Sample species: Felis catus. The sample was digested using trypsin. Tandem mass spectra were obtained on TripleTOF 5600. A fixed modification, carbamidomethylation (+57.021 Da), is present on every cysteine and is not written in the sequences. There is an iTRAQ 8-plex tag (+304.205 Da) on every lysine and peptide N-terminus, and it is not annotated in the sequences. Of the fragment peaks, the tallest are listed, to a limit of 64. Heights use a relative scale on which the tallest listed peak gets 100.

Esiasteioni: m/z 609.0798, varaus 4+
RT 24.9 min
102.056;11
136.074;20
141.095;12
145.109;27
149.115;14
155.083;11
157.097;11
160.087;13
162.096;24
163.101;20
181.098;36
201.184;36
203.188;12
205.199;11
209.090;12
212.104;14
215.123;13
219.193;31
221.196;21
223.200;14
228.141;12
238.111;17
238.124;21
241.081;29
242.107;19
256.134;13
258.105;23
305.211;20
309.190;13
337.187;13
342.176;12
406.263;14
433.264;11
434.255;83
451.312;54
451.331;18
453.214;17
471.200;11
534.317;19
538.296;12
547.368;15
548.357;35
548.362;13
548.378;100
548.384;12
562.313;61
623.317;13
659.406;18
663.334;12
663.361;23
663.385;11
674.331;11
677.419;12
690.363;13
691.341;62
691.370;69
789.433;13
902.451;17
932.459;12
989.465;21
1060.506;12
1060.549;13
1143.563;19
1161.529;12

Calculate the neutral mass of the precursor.
Mass (neutral) 2432.290 Da, computed as (m/z − 1.00728) × 4.

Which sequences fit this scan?
1. EQEPSGGATLGPTVQEPK 0.99

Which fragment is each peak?
548.38 is y2 | 434.26 is b1 | 691.37 is b3 | 562.31 is b2 | 451.31 is y1 | 663.36 is a3 | 989.47 is b7 | 305.21 is cleaved tag | 534.32 is a2 | 1143.56 is b9-H2O | 659.41 is y3-H2O | 406.26 is a1 | 677.42 is y3 | 1060.51 is b8 | 932.46 is b6 | 102.06 is E immonium | 674.33 is b3-NH3

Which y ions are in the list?
y1, y2 and y3.

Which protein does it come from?
protein disulfide-isomerase (TMX3, A0ABI7X3V7), residues 496 to 513.